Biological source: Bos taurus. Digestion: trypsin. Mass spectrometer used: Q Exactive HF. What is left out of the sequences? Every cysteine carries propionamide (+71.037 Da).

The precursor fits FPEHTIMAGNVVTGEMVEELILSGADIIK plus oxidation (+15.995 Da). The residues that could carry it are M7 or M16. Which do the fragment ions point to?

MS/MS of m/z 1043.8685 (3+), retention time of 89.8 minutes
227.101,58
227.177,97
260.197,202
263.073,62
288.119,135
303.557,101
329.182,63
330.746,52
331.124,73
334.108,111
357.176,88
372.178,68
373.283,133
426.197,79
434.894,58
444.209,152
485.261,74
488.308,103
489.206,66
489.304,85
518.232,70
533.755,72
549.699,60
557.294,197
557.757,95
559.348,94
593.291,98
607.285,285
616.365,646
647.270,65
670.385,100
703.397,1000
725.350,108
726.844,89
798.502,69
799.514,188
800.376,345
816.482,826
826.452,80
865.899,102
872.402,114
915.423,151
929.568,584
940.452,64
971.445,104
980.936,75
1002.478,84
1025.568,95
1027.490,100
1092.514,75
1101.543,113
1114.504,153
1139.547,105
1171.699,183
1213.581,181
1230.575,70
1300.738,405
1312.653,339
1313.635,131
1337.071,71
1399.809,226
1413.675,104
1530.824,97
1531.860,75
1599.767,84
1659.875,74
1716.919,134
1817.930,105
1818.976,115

So it is M7: FPEHTIM[+15.9949]AGNVVTGEMVEELILSGADIIK. b(11)^2 at 607.285, b(15)^2 at 800.376 and b(11) at 1213.581 can be explained by M7 but not by M16.

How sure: 99%
Annotated peaks: 260.197 = y(2); 373.283 = y(3); 488.308 = y(4); 559.348 = y(5); 616.365 = y(6); 703.397 = y(7); 816.482 = y(8); 929.568 = y(9); 1171.699 = y(11); 1300.738 = y(12); 1399.809 = y(13); 1530.824 = y(14); 1659.875 = y(15); 1716.919 = y(16); 1817.930 = y(17); 725.350 = b(6); 872.402 = b(7); 1114.504 = b(10); 557.757 = b(10)^2; 1213.581 = b(11); 607.285 = b(11)^2; 1312.653 = b(12); 1413.675 = b(13); 1599.767 = b(15); 800.376 = b(15)^2; 865.899 = b(16)^2; 915.423 = b(17)^2; 726.844 = b(14)-18^2; 971.445 = b(18)-17^2; 1092.514 = b(20)-17^2; 227.101 = int. PE; 227.177 = int. LI; 288.119 = int. TGE; 329.182 = int. LSGA; 331.124 = int. SGAD; 357.176 = int. GADI; 372.178 = int. EEL; 485.261 = int. EELI; 489.206 = int. EMVE